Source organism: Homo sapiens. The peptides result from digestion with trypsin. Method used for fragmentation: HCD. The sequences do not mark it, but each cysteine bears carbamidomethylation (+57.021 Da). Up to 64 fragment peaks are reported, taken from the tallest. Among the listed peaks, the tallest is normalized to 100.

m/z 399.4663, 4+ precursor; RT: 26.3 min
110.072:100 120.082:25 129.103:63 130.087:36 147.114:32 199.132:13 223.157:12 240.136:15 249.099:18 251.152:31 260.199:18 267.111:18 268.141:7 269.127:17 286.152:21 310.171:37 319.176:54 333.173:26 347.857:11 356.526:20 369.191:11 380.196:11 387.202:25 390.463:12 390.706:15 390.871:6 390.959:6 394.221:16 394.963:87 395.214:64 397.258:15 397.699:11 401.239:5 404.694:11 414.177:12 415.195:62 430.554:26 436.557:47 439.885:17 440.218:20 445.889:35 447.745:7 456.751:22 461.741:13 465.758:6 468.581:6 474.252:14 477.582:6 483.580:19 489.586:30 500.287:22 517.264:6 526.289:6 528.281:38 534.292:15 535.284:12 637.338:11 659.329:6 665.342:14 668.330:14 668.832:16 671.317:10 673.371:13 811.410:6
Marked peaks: y1 at 147.114, y2 at 260.199, y3 at 397.258, y3^2+ at 199.132, y5 at 673.371, y6^2+ at 401.239, y7^2+ at 465.758, y8^2+ at 534.292, y8^3+ at 356.526, y9^3+ at 394.221, b2 at 286.152, b3 at 415.195, b4 at 528.281, b5 at 665.342, b5^2+ at 333.173, b6^2+ at 397.699, b7^2+ at 461.741, b8^2+ at 535.284, b10^2+ at 668.330, b10^3+ at 445.889, b11^3+ at 483.580, y1-18 at 129.103, y1-17 at 130.087, y7-18^2+ at 456.751, b2-18 at 268.141, b2-17 at 269.127, b10-18^2+ at 659.329, a3 at 387.202, a4 at 500.287, parent-18^4+ at 394.963, parent-17^4+ at 395.214, int LH-28 at 223.157, int HE-18 at 249.099, int LH at 251.152, int HE at 267.111, int ELH at 380.196, int FEH at 414.177, Imm-H at 110.072, Imm-F at 120.082, b10^2+ isotope at 668.832
Leading candidate: ERELHEKFEHLK (confidence 0.99)
PTMs: none; Formula: C71H111N21O21; Backbone bonds with an ion: 10 of 11; From protein: Septin-8 (SEPTIN8, Q92599); Residues: 363-374; Protein's organism: Homo sapiens; Order not shown by the fragments: E1-R2